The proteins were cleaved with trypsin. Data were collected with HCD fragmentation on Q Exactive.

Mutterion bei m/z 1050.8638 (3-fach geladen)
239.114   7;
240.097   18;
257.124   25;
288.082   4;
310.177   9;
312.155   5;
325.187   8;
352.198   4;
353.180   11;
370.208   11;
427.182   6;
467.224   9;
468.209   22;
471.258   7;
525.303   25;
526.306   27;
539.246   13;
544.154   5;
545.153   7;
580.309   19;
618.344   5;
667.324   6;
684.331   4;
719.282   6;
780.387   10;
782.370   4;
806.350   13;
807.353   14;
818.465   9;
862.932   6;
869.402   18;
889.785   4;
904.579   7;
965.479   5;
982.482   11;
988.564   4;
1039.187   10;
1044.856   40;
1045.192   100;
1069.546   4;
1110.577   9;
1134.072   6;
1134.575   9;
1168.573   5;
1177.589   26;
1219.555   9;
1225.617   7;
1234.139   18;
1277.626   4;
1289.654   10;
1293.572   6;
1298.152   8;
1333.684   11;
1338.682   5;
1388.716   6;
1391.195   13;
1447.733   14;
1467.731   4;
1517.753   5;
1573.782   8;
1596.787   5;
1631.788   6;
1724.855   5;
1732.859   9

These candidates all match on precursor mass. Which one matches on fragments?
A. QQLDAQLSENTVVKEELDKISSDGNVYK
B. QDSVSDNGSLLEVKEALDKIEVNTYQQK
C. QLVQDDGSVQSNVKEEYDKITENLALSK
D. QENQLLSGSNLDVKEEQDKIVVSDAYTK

A, namely QQLDAQLSENTVVKEELDKISSDGNVYK.

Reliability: near certain, 99%
Peaks accounted for: y2 (310.177), y5 (580.309), y7 (782.370), y8 (869.402), y9 (982.482), y10 (1110.577), y11 (1225.617), y12 (1338.682), y13 (1467.731), y14 (1596.787), y15 (1724.855), y15^2+ (862.932), y19^2+ (1069.546), y20^2+ (1134.072), y21^2+ (1177.589), y22^2+ (1234.139), y23^2+ (1298.152), y24^2+ (1333.684), y25^2+ (1391.195), y26^2+ (1447.733), b2 (257.124), b3 (370.208), b6 (684.331), y21-H2O^2+ (1168.573), y23-NH3^2+ (1289.654), b2-H2O (239.114), b2-NH3 (240.097), b3-H2O (352.198), b3-NH3 (353.180), b4-H2O (467.224), b4-NH3 (468.209), b5-NH3 (539.246), b7-NH3 (780.387), b23-NH3^2+ (1277.626), precursor-H2O^3+ (1044.856), precursor-NH3^3+ (1045.192), y20^2+ iso1 (1134.575)